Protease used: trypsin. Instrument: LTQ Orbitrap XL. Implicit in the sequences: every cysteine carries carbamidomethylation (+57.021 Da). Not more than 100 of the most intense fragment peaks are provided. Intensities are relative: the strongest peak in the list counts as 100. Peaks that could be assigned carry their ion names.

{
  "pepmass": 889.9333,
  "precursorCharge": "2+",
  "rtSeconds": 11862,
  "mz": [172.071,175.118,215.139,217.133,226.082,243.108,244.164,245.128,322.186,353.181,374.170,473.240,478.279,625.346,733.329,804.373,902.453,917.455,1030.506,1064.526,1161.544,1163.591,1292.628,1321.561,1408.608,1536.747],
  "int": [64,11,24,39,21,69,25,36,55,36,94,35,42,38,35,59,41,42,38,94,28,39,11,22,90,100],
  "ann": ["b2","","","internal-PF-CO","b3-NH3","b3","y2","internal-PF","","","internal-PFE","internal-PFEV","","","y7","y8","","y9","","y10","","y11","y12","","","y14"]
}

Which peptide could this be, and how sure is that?
NGAPFEVFLAADDSTPK (prob. 99%)

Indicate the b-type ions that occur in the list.
b2 and b3.

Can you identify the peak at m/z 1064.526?
m/z 1064.526 is due to y10, that is, the last 10 residues (FLAADDSTPK), charge 1+.